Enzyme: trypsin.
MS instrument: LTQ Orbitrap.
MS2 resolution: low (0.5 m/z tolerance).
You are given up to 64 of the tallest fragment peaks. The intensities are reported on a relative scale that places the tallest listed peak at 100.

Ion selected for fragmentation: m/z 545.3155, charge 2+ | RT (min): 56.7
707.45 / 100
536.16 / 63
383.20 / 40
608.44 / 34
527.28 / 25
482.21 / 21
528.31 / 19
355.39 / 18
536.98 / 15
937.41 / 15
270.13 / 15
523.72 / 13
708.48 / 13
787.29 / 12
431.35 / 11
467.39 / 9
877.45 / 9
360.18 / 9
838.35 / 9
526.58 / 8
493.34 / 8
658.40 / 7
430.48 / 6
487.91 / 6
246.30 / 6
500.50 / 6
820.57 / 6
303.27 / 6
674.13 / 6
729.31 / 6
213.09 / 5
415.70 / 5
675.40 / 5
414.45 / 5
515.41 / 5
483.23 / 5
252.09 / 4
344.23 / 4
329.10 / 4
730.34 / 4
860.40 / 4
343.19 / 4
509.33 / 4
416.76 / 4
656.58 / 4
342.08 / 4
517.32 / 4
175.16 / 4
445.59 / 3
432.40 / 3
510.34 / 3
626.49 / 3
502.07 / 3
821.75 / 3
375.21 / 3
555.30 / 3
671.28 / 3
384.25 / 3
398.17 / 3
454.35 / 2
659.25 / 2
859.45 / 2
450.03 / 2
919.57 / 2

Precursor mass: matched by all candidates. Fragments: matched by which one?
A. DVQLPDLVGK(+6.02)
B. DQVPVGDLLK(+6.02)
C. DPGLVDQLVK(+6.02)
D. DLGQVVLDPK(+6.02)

Select C (DPGLVDQLVK(+6.02)). A count of matched b and y ions gives 4 for A, 3 for B, 13 for C and 4 for D.

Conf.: very strong
Interpreted peaks:
213.09: b2
270.13: b3
383.20: b4
384.25: b4 isotope
482.21: b5
483.23: b5 isotope
493.34: y4
536.16: parent-H2O++
608.44: y5
707.45: y6
708.48: y6 isotope
820.57: y7
821.75: y7 isotope
838.35: b8
859.45: y8-H2O
877.45: y8
919.57: b9-H2O
937.41: b9